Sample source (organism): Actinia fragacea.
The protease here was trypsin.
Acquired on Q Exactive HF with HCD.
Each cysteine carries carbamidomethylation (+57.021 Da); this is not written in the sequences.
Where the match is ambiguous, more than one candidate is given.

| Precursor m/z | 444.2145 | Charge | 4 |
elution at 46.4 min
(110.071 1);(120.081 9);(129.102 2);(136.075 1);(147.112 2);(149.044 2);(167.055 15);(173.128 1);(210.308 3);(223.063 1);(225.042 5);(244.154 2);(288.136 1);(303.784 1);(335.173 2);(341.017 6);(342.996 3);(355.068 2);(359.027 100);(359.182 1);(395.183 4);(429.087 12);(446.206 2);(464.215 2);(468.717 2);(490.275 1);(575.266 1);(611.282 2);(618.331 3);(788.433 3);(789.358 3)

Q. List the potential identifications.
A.
* THHQAVDFNIFEGMK 0.99

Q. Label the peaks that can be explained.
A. F immonium = 120.081, b7++ = 395.183, b7+ = 789.358, y5+ = 611.282, y3+ = 335.173, b8++ = 468.717, y1-H2O+ = 129.102, y1+ = 147.112, y4-H2O+ = 446.206, y4+ = 464.215, b5+ = 575.266, b5++ = 288.136, H immonium = 110.071

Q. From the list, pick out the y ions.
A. y1, y3, y4 and y5.

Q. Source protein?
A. dihydropyrimidinase (LOC116307765, A0A6P8JAU8, Actinia tenebrosa), residues 418 to 432.

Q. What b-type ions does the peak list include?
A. b5, b7 and b8.

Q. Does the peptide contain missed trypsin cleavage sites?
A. No, none.